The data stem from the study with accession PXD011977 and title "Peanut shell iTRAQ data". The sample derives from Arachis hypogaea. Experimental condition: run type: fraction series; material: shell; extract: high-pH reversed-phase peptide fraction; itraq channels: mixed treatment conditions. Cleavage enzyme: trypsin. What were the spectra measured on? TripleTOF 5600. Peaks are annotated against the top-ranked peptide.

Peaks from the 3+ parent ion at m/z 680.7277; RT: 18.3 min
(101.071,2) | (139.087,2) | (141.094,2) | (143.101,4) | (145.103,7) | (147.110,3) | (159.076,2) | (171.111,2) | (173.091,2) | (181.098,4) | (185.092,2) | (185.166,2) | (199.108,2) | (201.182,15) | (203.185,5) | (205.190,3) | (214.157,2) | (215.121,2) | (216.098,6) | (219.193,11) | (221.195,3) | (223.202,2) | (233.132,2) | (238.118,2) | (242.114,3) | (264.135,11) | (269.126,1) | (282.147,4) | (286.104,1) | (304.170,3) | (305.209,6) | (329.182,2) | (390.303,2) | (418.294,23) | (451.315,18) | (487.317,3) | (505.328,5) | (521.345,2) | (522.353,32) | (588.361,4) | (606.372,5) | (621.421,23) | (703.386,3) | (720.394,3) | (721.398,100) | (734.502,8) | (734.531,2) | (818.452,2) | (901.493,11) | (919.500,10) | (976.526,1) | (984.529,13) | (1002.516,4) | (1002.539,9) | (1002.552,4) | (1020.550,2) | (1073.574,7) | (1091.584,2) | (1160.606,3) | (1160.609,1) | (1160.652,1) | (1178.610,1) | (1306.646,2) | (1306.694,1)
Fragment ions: 451.315 = y1 +K[iTRAQ8plex], 522.353 = y2 +A, 621.421 = y3 +V, 734.502 = y4 +L, 418.294 = b1 +[iTRAQ8plex]-L, 505.328 = b2 +S, 606.372 = b3 +T, 721.398 = b4 +D, 818.452 = b5 +P, 919.500 = b6 +T, 1020.550 = b7 +T, 1091.584 = b8 +A, 1178.610 = b9 +S, 487.317 = b2-H2O, 588.361 = b3-H2O, 703.386 = b4-H2O, 901.493 = b6-H2O, 1002.539 = b7-H2O, 1073.574 = b8-H2O, 1160.609 = b9-H2O, 390.303 = a1, 159.076 = int(AS), 171.111 = int(VA), 173.091 = int(TA), 181.098 = int(PT-H2O), 199.108 = int(PT), 216.098 = int(SQ), 329.182 = int(SQL), 101.071 = imm(Q), 305.209 = tag ion
Ranked matches:
1) [iTRAQ8plex]-LSTDPTTASQLVAK[iTRAQ8plex] | confident, 99%
Formula: C75[13C]14H154N22[15N]2O29
Theoretical neutral mass: 2039.1724 Da
Precursor error: -5.4 ppm
Explained intensity: 70%
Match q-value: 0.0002
Precursor neutral mass: 2039.161 Da
Order not fixed by the main ion series: none